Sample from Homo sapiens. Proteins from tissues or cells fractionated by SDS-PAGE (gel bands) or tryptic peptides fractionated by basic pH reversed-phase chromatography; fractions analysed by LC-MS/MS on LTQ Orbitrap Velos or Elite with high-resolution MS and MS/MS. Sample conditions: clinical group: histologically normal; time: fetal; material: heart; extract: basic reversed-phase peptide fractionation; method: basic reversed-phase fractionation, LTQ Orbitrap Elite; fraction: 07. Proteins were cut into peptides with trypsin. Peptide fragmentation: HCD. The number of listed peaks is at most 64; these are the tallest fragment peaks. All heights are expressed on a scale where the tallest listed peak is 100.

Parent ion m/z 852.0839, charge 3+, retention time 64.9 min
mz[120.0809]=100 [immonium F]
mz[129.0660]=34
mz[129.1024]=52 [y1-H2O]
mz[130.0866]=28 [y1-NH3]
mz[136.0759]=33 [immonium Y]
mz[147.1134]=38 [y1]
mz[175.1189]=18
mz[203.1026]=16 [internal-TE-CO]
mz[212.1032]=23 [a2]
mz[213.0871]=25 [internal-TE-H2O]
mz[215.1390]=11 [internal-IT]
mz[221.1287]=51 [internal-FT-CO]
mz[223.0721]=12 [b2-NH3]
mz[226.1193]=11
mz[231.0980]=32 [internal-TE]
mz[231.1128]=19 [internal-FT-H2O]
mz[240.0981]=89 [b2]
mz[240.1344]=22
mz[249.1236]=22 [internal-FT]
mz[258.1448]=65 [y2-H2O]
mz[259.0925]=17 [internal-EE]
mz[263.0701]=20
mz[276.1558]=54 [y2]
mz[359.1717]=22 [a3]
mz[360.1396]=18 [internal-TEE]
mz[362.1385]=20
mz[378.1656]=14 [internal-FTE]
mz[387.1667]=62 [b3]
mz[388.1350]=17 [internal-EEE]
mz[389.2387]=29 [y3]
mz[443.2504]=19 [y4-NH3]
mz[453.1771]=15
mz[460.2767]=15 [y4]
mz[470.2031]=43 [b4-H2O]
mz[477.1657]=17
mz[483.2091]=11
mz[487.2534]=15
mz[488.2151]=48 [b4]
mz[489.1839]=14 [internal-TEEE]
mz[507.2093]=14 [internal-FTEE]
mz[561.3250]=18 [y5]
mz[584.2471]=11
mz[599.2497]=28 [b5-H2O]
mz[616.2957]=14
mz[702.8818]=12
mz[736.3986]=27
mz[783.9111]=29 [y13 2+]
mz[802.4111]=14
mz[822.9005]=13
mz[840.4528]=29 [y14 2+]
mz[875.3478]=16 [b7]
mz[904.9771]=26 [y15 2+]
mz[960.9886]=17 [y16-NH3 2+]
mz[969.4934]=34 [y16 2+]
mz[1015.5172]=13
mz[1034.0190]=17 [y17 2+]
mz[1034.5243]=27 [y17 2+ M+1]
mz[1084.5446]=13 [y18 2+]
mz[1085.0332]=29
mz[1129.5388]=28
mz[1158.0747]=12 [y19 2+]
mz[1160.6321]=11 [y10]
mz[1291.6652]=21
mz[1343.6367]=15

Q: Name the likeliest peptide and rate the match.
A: [Gln->pyro-Glu]-QQFTEEEIYKDRDSQITAIEK - 99%

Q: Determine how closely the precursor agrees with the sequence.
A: The m/z should be 852.0818 in theory, so the error is +2.5 ppm.

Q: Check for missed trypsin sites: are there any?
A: 2: after K10 and R12.